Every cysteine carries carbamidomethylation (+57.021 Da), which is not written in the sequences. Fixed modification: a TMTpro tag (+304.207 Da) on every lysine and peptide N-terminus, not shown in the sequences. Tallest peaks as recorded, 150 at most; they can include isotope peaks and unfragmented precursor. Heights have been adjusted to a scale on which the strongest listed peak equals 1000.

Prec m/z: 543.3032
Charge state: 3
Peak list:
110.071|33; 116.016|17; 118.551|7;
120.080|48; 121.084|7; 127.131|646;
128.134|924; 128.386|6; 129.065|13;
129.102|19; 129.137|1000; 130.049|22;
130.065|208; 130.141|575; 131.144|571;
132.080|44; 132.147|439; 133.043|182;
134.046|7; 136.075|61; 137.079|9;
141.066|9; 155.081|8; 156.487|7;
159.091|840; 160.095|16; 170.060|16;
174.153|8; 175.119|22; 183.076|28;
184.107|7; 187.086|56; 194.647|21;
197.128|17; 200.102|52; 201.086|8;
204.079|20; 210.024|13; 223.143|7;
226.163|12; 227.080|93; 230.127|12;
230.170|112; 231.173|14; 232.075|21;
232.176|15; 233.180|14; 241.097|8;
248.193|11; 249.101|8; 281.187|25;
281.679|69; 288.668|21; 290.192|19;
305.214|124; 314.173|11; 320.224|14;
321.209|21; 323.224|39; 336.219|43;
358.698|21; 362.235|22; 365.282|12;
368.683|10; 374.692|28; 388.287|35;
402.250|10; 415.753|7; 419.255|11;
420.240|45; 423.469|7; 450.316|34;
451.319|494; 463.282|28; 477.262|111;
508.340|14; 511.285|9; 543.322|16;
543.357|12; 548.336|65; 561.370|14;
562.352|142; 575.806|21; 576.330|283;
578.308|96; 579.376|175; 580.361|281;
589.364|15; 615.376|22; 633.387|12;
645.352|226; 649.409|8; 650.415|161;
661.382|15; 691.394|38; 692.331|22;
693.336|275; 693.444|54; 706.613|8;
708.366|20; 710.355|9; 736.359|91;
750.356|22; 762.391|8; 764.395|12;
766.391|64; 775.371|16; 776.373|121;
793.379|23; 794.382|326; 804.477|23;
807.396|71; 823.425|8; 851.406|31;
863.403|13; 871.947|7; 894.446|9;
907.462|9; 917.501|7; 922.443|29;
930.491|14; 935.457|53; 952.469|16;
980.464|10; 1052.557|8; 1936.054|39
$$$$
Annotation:
127.131,tag reporter
128.134,tag reporter
129.137,tag reporter
130.141,tag reporter
131.144,tag reporter
132.147,tag reporter
133.043,imm C(cam)
134.046,imm C(cam) M+1
226.163,y1++
281.679,y2-H2O++
305.214,whole tag
402.250,y4-H2O++
420.240,b1+
451.319,y1+
477.262,b2+
548.336,a3+
562.352,y2-H2O+
576.330,b3+
580.361,y2+
693.444,y3+
708.366,a4+
736.359,b4+
804.477,y4-NH3+
807.396,b5+
907.462,a6+
935.457,b6+
Peptide candidates:
1) DGVCAQIEK (firm)
Explained intensity: 59%; Bonds covered: 8 of 8; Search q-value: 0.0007; From protein: CaM kinase-like vesicle-associated protein (Camkv, Q63092); Taxon: Rattus norvegicus; Neutral mass: 1626.888 Da

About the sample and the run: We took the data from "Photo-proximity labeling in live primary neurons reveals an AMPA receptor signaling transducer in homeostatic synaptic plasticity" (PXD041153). The sample was sourced from Rattus norvegicus. Sample details: material: primary neurons. Proteins were proteolysed with trypsin. Acquisition was done on Orbitrap Exploris 480. Charge deconvolution was applied to those fragments whose charge was readable.